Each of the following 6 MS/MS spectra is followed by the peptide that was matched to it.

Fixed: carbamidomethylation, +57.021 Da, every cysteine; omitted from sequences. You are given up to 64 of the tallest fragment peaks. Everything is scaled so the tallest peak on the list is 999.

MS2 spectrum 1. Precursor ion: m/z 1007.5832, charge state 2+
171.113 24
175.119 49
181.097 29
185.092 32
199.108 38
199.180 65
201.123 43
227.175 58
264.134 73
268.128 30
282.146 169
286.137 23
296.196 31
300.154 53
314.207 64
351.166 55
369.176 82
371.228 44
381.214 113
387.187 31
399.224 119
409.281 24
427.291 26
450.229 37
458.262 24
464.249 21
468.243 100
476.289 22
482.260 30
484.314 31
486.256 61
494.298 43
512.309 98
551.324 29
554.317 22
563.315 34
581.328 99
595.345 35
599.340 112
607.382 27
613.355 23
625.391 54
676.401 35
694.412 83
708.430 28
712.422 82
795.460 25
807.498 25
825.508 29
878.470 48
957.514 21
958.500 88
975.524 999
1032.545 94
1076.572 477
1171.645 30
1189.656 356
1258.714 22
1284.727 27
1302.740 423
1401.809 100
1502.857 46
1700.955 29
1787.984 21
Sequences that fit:
1. IISPTTVLLTPPATALSYR, 99%
Formula: C93H156N22O27; Monoisotopic mass: 2013.1510 Da; Mass error: +0.4 ppm; Share of listed intensity explained: 77%; Precursor neutral mass: 2013.152 Da
Interpreted peaks: 171.113 is int. PT-CO; 175.119 is y(1); 181.097 is int. PT-H2O; 185.092 is int. SP; 199.108 is int. PT; 199.180 is a(2); 201.123 is int. IS; 227.175 is b(2); 268.128 is int. SPT-H2O; 282.146 is int. PTT-H2O; 286.137 is int. SPT; 296.196 is b(3)-H2O; 300.154 is int. PTT; 314.207 is b(3); 387.187 is int. SPTT; 399.224 is int. ISPT; 427.291 is int. TVLL; 484.314 is a(5); 494.298 is b(5)-H2O; 512.309 is b(5); 595.345 is b(6)-H2O; 613.355 is b(6); 625.391 is int. PTTVLL; 694.412 is b(7)-H2O; 712.422 is b(7); 807.498 is b(8)-H2O; 825.508 is b(8); 878.470 is y(8); 957.514 is y(9)-H2O; 958.500 is y(9)-NH3; 975.524 is y(9); 1076.572 is y(10); 1171.645 is y(11)-H2O; 1189.656 is y(11); 1284.727 is y(12)-H2O; 1302.740 is y(12); 1401.809 is y(13); 1502.857 is y(14); 1700.955 is y(16); 1787.984 is y(17)

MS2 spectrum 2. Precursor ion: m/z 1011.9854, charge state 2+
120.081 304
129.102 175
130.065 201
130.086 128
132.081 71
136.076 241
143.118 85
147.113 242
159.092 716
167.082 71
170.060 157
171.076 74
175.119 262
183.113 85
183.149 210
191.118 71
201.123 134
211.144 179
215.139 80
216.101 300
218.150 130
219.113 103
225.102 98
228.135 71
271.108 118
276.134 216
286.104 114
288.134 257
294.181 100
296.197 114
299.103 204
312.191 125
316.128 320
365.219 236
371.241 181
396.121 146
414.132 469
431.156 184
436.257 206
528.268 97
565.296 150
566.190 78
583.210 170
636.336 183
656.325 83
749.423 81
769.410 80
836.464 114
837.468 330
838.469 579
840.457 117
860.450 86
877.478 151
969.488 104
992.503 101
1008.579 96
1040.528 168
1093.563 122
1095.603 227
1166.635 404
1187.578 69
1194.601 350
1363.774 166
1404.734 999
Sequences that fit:
1. WEDSTPLTTDQLAEAFAK, 99%
Formula: C90H135N21O32; Monoisotopic mass: 2021.9582 Da; Mass error: -1.0 ppm; Share of listed intensity explained: 51%; From protein: SFRICE_009715 (LOC118262819, A0A2H1V063); Residues: 140-157; Precursor neutral mass: 2021.956 Da
Interpreted peaks: 120.081 is imm F; 129.102 is y(1)-H2O; 130.086 is y(1)-NH3; 147.113 is y(1); 159.092 is imm W; 183.149 is int. PL-CO; 191.118 is int. AF-CO; 201.123 is y(2)-NH3; 211.144 is int. PL; 215.139 is int. LT; 218.150 is y(2); 219.113 is int. AF; 288.134 is a(2); 294.181 is int. TPL-H2O; 312.191 is int. TPL; 316.128 is b(2); 365.219 is y(3); 431.156 is b(3); 436.257 is y(4); 528.268 is int. PLTTD; 565.296 is y(5); 636.336 is y(6); 656.325 is int. PLTTDQ; 749.423 is y(7); 860.450 is y(8)-NH3; 877.478 is y(8); 992.503 is y(9); 1093.563 is y(10); 1194.601 is y(11); 1404.734 is y(13)

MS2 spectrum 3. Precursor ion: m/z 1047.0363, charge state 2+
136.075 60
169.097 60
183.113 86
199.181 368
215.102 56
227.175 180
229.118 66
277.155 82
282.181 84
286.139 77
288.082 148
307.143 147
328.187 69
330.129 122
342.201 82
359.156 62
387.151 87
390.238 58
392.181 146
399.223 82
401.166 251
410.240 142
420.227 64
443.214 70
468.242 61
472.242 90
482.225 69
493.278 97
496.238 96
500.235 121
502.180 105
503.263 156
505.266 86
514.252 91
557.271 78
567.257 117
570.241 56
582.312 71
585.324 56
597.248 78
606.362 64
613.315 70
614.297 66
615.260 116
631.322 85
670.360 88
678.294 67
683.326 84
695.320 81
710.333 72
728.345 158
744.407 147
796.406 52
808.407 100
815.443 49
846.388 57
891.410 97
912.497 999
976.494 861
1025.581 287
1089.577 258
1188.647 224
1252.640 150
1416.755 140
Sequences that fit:
1. LLGDDVDLYLPALQM[Oxidation]LCK, 99%
Formula: C93H153N21O29S2; Monoisotopic mass: 2092.0585 Da; Mass error: -0.2 ppm; Share of listed intensity explained: 79%; From protein: 26S proteasome non-ATPase regulatory subunit 2 (LOC118269022, A0A2H1VIA1); Residues: 43-60; Precursor neutral mass: 2092.058 Da
Interpreted peaks: 136.075 is imm Y; 199.181 is a(2); 227.175 is b(2); 282.181 is int. LPA; 286.139 is int. LGD; 288.082 is int. GDD; 307.143 is y(2); 328.187 is int. VDL; 330.129 is int. DDV; 387.151 is int. GDDV; 390.238 is int. LYL; 392.181 is int. DLY; 399.223 is b(4); 401.166 is int. LGDD; 410.240 is int. PALQ; 420.227 is y(3); 443.214 is int. DVDL; 496.238 is b(5)-H2O; 503.263 is y(4)-CH4SO; 505.266 is int. DLYL; 514.252 is b(5); 557.271 is int. PALQM[Oxidation]; 567.257 is y(4); 585.324 is a(6); 613.315 is b(6); 631.322 is y(5)-CH4SO; 670.360 is int. PALQM[Oxidation]L; 678.294 is y(5)-NH3; 695.320 is y(5); 710.333 is b(7)-H2O; 728.345 is b(7); 744.407 is y(6)-CH4SO; 808.407 is y(6); 815.443 is y(7)-CH4SO; 912.497 is y(8)-CH4SO; 976.494 is y(8); 1025.581 is y(9)-CH4SO; 1089.577 is y(9); 1188.647 is y(10)-CH4SO; 1252.640 is y(10); 1416.755 is y(12)-CH4SO

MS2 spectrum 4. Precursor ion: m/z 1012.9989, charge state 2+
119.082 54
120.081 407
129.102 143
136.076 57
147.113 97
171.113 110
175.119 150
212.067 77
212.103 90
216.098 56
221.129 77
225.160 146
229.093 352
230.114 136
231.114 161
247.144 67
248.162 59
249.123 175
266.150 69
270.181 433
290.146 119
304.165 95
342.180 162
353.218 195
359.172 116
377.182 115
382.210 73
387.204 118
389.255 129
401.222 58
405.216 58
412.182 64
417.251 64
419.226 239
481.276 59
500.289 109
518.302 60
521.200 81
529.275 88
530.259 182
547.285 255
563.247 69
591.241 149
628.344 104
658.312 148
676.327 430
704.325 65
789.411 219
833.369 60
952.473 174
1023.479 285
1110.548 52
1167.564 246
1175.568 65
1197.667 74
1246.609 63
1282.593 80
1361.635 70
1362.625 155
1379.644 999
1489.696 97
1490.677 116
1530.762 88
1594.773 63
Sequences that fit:
1. LGVFTQPDGSAYIEQGNTK, 99%
Formula: C89H137N23O31; Monoisotopic mass: 2023.9851 Da; Mass error: -0.9 ppm; Share of listed intensity explained: 72%; From protein: Putative exosome complex component RRP41 (LOC118279205, A0A2H1VYM7); Residues: 37-55; Precursor neutral mass: 2023.983 Da
Interpreted peaks: 120.081 is imm F; 129.102 is y(1)-H2O; 136.076 is imm Y; 147.113 is y(1); 171.113 is b(2); 212.103 is int. TQ-H2O; 216.098 is int. NT; 221.129 is int. FT-CO; 230.114 is int. TQ; 231.114 is int. FT-H2O; 247.144 is int. VF; 248.162 is y(2); 249.123 is int. FT; 270.181 is b(3); 304.165 is int. GVF; 359.172 is int. FTQ-H2O; 377.182 is int. FTQ; 389.255 is a(4); 405.216 is int. GVFT; 417.251 is b(4); 419.226 is y(4); 500.289 is b(5)-H2O; 518.302 is b(5); 529.275 is y(5)-H2O; 530.259 is y(5)-NH3; 547.285 is y(5); 591.241 is int. PDGSAY; 628.344 is b(6)-H2O; 658.312 is y(6)-H2O; 676.327 is y(6); 789.411 is y(7); 952.473 is y(8); 1110.548 is y(10); 1167.564 is y(11); 1282.593 is y(12); 1361.635 is y(13)-H2O; 1362.625 is y(13)-NH3; 1379.644 is y(13); 1489.696 is y(14)-H2O; 1490.677 is y(14)-NH3

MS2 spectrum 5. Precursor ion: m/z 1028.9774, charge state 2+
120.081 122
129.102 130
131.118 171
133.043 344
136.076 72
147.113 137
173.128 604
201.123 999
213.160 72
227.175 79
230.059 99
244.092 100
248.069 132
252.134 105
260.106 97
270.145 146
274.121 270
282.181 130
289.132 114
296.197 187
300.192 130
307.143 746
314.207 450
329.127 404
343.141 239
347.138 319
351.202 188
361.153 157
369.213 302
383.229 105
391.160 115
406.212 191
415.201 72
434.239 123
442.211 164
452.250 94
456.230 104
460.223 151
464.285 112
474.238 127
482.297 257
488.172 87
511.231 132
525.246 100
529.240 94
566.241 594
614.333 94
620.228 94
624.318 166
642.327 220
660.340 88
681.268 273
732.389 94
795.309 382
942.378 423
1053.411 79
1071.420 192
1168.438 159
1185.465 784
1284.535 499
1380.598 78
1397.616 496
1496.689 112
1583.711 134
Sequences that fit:
1. SLLCSVLVNEFNDCVCK, 99%
Formula: C86H141N23O29S3; Monoisotopic mass: 2055.9428 Da; Mass error: -1.2 ppm; Share of listed intensity explained: 80%; Precursor neutral mass: 2055.940 Da
Interpreted peaks: 120.081 is imm F; 129.102 is y(1)-H2O; 133.043 is imm C(cam); 147.113 is y(1); 173.128 is a(2); 201.123 is b(2); 213.160 is int. VL; 227.175 is int. LL; 230.059 is int. CS-H2O; 244.092 is int. NE; 248.069 is int. CS; 260.106 is int. CV; 274.121 is int. LC; 282.181 is int. SVL-H2O; 289.132 is y(2)-H2O; 296.197 is b(3)-H2O; 300.192 is int. SVL; 307.143 is y(2); 314.207 is b(3); 329.127 is int. CSV-H2O; 343.141 is int. LCS-H2O; 347.138 is int. CSV; 361.153 is int. LCS; 391.160 is int. NEF; 406.212 is y(3); 456.230 is b(4)-H2O; 460.223 is int. LCSV; 474.238 is b(4); 566.241 is y(4); 642.327 is b(6)-H2O; 660.340 is b(6); 681.268 is y(5); 795.309 is y(6); 942.378 is y(7); 1053.411 is y(8)-H2O; 1071.420 is y(8); 1168.438 is y(9)-NH3; 1185.465 is y(9); 1284.535 is y(10); 1380.598 is y(11)-NH3; 1397.616 is y(11); 1496.689 is y(12); 1583.711 is y(13)

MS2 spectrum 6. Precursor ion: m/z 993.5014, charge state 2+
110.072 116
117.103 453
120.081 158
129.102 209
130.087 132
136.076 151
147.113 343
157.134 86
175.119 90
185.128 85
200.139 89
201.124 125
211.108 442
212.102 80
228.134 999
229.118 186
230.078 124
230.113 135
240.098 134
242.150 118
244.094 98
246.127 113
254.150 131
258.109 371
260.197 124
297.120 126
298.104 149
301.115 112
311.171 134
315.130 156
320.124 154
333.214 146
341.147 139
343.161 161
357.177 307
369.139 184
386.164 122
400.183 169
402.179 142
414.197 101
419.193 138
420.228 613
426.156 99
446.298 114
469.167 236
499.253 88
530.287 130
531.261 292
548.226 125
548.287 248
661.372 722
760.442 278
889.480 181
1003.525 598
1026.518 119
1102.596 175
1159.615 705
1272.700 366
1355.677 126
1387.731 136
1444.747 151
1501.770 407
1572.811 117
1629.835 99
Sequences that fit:
1. VQEGAGGDLGVNEVLQCIK, 99%
Formula: C83H140N24O30S; Monoisotopic mass: 1984.9888 Da; Mass error: -0.3 ppm; Share of listed intensity explained: 73%; Precursor neutral mass: 1984.988 Da
Interpreted peaks: 129.102 is y(1)-H2O; 130.087 is y(1)-NH3; 147.113 is y(1); 200.139 is a(2); 201.124 is int. DL-CO; 211.108 is b(2)-NH3; 228.134 is b(2); 229.118 is int. DL; 230.078 is int. GGD; 230.113 is int. QE-CO; 240.098 is int. QE-H2O; 242.150 is int. LQ; 244.094 is int. NE; 258.109 is int. QE; 260.197 is y(2); 297.120 is int. QEG-H2O; 301.115 is int. AGGD; 315.130 is int. QEG; 343.161 is int. VNE; 357.177 is b(3); 400.183 is int. GVNE; 402.179 is int. LQC; 414.197 is b(4); 420.228 is y(3); 531.261 is y(4)-NH3; 548.287 is y(4); 661.372 is y(5); 760.442 is y(6); 889.480 is y(7); 1003.525 is y(8); 1102.596 is y(9); 1159.615 is y(10); 1272.700 is y(11); 1387.731 is y(12); 1444.747 is y(13); 1501.770 is y(14); 1572.811 is y(15); 1629.835 is y(16)

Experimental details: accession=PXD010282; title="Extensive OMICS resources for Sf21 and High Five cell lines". The study's record names Spodoptera frugiperda and Trichoplusia ni. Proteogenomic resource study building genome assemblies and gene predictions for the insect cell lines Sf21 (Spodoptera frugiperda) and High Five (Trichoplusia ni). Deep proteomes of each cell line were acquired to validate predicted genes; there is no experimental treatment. The proteins had been digested by trypsin. Where isotope peaks gave a fragment's charge, it was converted to its singly charged m/z.